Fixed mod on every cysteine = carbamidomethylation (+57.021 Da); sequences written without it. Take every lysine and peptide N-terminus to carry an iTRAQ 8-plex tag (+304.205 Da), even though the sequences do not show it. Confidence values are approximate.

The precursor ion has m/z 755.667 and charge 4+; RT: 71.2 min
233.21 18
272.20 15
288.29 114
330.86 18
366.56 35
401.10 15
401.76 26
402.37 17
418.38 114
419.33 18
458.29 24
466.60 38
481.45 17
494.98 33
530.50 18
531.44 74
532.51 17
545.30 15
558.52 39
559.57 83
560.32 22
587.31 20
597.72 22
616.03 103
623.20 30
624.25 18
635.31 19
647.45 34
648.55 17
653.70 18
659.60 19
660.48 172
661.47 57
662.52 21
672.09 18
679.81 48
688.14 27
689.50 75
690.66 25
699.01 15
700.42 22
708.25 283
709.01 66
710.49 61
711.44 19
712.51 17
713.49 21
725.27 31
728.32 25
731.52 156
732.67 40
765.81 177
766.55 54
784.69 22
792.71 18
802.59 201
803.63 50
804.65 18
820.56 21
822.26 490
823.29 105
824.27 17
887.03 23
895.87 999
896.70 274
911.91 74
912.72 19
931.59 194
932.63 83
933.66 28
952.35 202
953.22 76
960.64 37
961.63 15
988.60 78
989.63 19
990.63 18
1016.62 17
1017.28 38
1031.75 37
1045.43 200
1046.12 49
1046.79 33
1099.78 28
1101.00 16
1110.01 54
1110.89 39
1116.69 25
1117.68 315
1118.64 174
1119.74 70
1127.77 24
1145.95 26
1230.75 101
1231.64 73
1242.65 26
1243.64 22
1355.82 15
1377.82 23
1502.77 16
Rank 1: ILEAAEGEIFIDGLNVAHIGLHDLR
Certainty: very high
Close rivals: none
Modifications: only the fixed ones; Molecular formula: C129[13C]7H219N36[15N]O40; Calculated mass: 3018.6445 Da; Intensity explained: 68%; From protein: ATP-binding cassette sub-family C member 3 (Abcc3, O88563); Precursor neutral mass: 3018.639 Da; Stretches of unproven order: G13-V16, H18-I19, G20-D23, L24-R25
Labelled peaks: y2 at 288.29; b1 at 418.38; b1 M+1 at 419.33; b2 at 531.44; b2 M+1 at 532.51; b8^2+ at 559.57; b9^2+ at 616.03; b3 at 660.48; b3 M+1 at 661.47; y13^2+ at 708.25; y6 at 710.49; y6 M+1 at 711.44; b4-H2O at 713.49; b4 at 731.52; b4 M+1 at 732.67; y14^2+ at 765.81; b5 at 802.59; y15^2+ at 822.26; y16^2+ at 895.87; b6 at 931.59; b6 M+1 at 932.63; y17^2+ at 952.35; y8 at 960.64; y8 M+1 at 961.63; b7 at 988.60; b7 M+1 at 989.63; y9 at 1031.75; y19^2+ at 1045.43; b8 at 1117.68; b8 M+1 at 1118.64; b9 at 1230.75; b9 M+1 at 1231.64; b10 at 1377.82

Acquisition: Sampled organism(s): Rattus rattus. Conditions of this sample: material: INS-1E insulinoma cells; strain: INS-1E. Protease for the digest: trypsin. Tandem mass spectra were obtained on LTQ Orbitrap Velos by means of CID fragmentation. Expect fragment mass errors of up to 0.5 m/z.